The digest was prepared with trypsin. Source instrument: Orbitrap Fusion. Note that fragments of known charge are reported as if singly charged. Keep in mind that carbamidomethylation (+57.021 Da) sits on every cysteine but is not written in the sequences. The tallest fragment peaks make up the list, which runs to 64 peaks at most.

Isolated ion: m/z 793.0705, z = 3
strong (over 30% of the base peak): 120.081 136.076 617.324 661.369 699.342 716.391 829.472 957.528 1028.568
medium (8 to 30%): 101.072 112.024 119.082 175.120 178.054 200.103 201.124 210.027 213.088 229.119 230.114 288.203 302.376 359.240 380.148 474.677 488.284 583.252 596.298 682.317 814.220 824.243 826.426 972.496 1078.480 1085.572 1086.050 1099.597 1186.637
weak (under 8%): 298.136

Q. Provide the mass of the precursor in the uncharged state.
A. Multiplying (m/z − 1.00728) by 3 gives a neutral mass of 2376.190 Da.

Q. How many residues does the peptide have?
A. A total of 22 residues.

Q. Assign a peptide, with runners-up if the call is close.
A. TQANNAVYTDISAAQLVEEAIR (confidence 0.99)

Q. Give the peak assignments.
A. 101.07 (Q immonium), 136.08 (Y immonium), 175.12 (y1), 200.10 (internal QA), 201.12 (internal IS), 213.09 (b2-NH3), 229.12 (internal DI), 230.11 (b2), 288.20 (y2), 359.24 (y3), 380.15 (internal YTD), 488.28 (y4), 583.25 (b6-NH3), 617.32 (y5), 682.32 (b7-NH3), 699.34 (b7), 716.39 (y6), 829.47 (y7), 957.53 (y8), 1028.57 (y9), 1078.48 (b10), 1099.60 (y10), 1186.64 (y11)

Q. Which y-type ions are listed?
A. y1, y2, y3, y4, y5, y6, y7, y8, y9, y10 and y11.

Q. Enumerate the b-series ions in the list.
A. b2, b7 and b10.

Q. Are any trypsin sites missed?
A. There are none.